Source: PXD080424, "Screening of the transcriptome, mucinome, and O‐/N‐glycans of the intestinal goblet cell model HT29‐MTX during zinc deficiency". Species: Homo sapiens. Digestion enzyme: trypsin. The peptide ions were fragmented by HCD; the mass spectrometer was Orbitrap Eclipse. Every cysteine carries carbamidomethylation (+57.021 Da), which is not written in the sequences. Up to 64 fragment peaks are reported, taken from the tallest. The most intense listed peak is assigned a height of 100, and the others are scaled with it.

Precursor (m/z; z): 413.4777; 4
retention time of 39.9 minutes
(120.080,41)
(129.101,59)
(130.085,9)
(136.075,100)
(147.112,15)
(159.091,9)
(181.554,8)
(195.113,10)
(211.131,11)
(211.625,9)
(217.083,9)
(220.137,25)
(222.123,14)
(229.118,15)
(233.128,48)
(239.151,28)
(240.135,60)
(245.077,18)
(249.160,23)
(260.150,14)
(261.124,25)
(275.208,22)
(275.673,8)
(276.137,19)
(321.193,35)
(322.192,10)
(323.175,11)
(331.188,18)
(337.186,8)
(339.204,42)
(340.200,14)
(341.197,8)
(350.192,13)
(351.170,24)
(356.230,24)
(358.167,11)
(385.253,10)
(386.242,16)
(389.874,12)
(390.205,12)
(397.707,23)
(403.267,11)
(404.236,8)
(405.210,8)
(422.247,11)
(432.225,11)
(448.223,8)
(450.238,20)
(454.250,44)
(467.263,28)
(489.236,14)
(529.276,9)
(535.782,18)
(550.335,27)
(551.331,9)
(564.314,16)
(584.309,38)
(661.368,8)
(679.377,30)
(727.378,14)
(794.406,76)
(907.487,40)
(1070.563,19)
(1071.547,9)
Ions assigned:
y1 +K	147.112
y2 +K	275.208
y3 +Q	403.267
y4 +F	550.335
y4^2	275.673
y5 +E	679.377
y6 +D	794.406
y6^2	397.707
y7 +L	907.487
y7^2	454.250
y8 +Y	1070.563
y8^2	535.782
y9^2 +P	584.309
y9^3	389.874
b3 +QKV	356.230
y1-H2O	129.101
y1-NH3	130.085
y3-NH3	386.242
y5-H2O	661.368
y5-H2O^2	331.188
b2-H2O	239.151
b2-NH3	240.135
b2-H2O^2	120.080
b3-NH3	339.204
b4-NH3	467.263
b5-NH3	564.314
b6-NH3	727.378
internal DE-CO	217.083
internal LD	229.118
internal PY-CO	233.128
internal DE	245.077
internal PY	261.124
internal FQ	276.137
internal PYLD	489.236
imm(Y)	136.075
y9^3 13C	390.205
Possible identities:
1) QKVQPYLDEFQKK 0.99
Modifications: none | Chemical formula: C76H119N19O22 | Calculated mass: 1649.8777 Da | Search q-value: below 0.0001 | Residues the ladder does not order: Q1-V3